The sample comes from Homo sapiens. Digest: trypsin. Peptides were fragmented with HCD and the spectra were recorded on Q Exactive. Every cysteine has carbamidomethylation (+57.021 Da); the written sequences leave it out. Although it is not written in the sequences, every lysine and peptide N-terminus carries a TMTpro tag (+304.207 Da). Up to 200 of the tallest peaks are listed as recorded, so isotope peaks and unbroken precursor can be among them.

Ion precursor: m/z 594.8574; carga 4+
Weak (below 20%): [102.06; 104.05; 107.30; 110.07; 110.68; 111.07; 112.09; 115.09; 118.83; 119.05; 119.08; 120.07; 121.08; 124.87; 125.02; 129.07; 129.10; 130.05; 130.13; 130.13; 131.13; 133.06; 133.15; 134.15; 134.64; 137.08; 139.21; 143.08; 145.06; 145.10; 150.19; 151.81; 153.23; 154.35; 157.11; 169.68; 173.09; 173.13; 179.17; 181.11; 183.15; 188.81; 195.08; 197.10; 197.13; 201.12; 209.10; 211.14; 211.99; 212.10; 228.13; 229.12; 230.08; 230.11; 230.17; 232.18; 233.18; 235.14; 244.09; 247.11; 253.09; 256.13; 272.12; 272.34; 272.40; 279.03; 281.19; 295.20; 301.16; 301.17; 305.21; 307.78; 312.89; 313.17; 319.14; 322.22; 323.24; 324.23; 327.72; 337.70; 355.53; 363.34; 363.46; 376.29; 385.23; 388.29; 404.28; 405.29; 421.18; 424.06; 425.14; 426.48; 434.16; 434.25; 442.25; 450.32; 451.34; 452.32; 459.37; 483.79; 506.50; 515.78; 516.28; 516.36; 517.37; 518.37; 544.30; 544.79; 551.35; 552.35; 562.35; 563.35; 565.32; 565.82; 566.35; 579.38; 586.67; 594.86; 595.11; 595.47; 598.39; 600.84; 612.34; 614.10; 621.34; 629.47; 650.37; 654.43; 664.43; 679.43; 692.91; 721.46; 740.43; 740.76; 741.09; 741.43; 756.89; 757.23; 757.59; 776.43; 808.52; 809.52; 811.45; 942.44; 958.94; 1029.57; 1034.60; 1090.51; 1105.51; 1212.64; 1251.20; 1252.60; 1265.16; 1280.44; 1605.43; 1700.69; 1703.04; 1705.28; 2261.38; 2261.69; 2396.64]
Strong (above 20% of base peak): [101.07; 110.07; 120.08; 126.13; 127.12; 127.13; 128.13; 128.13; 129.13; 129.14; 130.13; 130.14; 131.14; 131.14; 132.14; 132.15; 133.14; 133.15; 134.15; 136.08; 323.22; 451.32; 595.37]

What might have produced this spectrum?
{"VFLGRDTYGVRPLFK": "99%"}

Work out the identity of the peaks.
451.32 [y1], 598.39 [y2], 808.52 [y4], 692.91 [y9++], 404.28 [b1], 551.35 [b2], 664.43 [b3], 721.46 [b4], 776.43 [b11-NH3++], 376.29 [a1], 594.86 [prec++++], 112.09 [imm. R-NH3], 120.08 [imm. F], 136.08 [imm. Y], 305.21 [cleaved tag], 126.13 [reporter], 127.12 [reporter], 127.13 [reporter], 128.13 [reporter], 128.13 [reporter], 129.13 [reporter], 129.14 [reporter], 130.13 [reporter], 130.13 [reporter], 130.14 [reporter], 131.14 [reporter], 131.14 [reporter], 132.14 [reporter], 132.15 [reporter], 133.14 [reporter], 133.15 [reporter], 133.15 [reporter], 134.15 [reporter], 134.15 [reporter], 121.08 [imm. F M+1], 137.08 [imm. Y M+1], 405.29 [b1 M+1], 452.32 [y1 M+1], 552.35 [b2 M+1], 595.11 [prec++++ M+1], 809.52 [y4 M+1]

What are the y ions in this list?
y1, y2, y4 and y9.